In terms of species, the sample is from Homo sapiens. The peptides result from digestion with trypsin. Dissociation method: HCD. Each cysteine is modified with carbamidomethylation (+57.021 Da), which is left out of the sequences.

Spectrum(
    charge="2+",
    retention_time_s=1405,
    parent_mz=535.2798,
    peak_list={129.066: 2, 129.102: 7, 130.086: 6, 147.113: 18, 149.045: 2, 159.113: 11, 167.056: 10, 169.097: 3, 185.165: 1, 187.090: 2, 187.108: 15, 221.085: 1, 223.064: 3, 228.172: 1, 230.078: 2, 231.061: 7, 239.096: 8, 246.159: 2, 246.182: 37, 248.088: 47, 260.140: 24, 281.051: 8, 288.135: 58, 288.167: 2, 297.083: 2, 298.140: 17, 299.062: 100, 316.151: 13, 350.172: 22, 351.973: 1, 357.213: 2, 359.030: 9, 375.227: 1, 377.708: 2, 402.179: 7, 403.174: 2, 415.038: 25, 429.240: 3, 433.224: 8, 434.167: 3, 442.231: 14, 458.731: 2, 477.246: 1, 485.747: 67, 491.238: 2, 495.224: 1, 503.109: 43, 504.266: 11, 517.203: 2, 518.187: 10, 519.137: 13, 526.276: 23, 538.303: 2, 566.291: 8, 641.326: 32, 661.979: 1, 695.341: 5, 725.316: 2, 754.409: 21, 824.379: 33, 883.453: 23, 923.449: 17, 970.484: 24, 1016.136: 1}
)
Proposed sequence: VSELHQ(deam)EVK, probability 99%
Modifications: deamidation on Q6 | Chemical formula: C46H76N12O17 | Error: -0.1 ppm | Bonds covered: 8 of 8 | Organism: Homo sapiens | Neutral mass: 1068.545 Da
Fragment matches: 147.11 = y1+; 246.18 = y2+; 375.23 = y3+; 504.27 = y4+; 641.33 = y5+; 754.41 = y6+; 377.71 = y6++; 883.45 = y7+; 442.23 = y7++; 970.48 = y8+; 485.75 = y8++; 187.11 = b2+; 316.15 = b3+; 429.24 = b4+; 566.29 = b5+; 695.34 = b6+; 824.38 = b7+; 923.45 = b8+; 129.10 = y1-H2O+; 130.09 = y1-NH3+; 228.17 = y2-H2O+; 357.21 = y3-H2O+; 433.22 = y7-H2O++; 169.10 = b2-H2O+; 298.14 = b3-H2O+; 159.11 = a2+; 538.30 = a5+; 526.28 = parent-H2O++; 495.22 = int. HQ(deam)EV